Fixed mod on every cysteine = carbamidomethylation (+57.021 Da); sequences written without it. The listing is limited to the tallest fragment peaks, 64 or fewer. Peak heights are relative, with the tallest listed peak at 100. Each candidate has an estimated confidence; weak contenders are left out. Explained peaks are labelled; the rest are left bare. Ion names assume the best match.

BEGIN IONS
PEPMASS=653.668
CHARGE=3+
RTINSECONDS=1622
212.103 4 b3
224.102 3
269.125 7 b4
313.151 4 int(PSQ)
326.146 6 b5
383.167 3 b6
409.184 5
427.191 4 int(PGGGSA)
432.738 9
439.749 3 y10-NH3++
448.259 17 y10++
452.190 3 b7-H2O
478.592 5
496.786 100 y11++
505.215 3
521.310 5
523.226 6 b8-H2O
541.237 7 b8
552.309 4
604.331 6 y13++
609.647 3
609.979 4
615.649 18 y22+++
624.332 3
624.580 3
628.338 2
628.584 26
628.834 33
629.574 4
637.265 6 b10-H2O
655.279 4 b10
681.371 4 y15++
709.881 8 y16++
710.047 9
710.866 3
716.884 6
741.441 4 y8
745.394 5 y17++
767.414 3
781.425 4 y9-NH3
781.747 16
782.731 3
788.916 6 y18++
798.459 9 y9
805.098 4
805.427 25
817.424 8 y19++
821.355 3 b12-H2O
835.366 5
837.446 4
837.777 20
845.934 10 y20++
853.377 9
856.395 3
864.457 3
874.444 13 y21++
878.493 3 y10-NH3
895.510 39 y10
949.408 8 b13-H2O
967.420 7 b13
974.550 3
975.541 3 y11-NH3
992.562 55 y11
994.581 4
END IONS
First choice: GGPGGGSAGGPSQPPGGGGPGIRK, probability 99%
Theoretical neutral mass: 1957.9718 Da
Matched intensity: 62%
Neutral mass: 1957.982 Da
Order not fixed by the main ion series: S12-Q13, G17-K24

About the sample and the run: Sampled organism(s): Homo sapiens. Experimental condition: run type: fraction series; material: cell lysate tryptic digest; method: 2D SCX-RP UHPLC-MS/MS, short gradients; fraction: SCX 500 mM salt step. Fragmentation by HCD.